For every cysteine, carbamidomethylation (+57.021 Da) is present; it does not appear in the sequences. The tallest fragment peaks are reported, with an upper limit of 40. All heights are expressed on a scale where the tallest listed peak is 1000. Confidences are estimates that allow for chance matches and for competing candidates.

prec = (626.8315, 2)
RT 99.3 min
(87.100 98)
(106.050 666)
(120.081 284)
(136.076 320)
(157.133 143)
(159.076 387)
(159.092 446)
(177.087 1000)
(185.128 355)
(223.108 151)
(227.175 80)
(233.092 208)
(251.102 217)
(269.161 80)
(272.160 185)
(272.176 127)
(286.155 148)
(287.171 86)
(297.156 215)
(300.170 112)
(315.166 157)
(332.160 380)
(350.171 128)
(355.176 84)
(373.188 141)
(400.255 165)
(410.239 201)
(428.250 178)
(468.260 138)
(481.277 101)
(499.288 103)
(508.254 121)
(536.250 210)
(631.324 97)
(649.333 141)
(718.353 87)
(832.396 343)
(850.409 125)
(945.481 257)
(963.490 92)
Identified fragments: 106.050 (y1), 177.087 (y2), 251.102 (b2), 350.171 (b3), 536.250 (b4), 649.333 (b5), 850.409 (b8), 963.490 (b9), 159.076 (y2-H2O), 272.160 (y3-H2O), 233.092 (b2-H2O), 332.160 (b3-H2O), 631.324 (b5-H2O), 832.396 (b8-H2O), 945.481 (b9-H2O), 223.108 (a2), 508.254 (a4), 157.133 (internal-LA-CO), 185.128 (internal-LA), 227.175 (internal-IL), 272.176 (internal-WI-CO), 286.155 (internal-VW), 300.170 (internal-WI), 315.166 (internal-IGGS), 355.176 (internal-SVW-H2O), 373.188 (internal-SVW), 136.076 (Imm-Y), 159.092 (Imm-W)
Plausible peptides:
* YSVWIGGSILAS, 99%
PTMs: none | Elemental formula: C59H89N13O17 | Error: -1.2 ppm | Cleavages seen: 8 of 11 | Measured neutral mass: 1251.648 Da | Cleavage: one end was not made by the enzyme | Residues whose order the peaks leave open: Y1-S2, G6-S8

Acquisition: Sample: Porites lobata. Conditions of this sample: material: coral fragment; extract: host S9 post-mitochondrial protein fraction, tryptic digest. Proteins were proteolysed with trypsin. Run on Q Exactive, fragmented with HCD.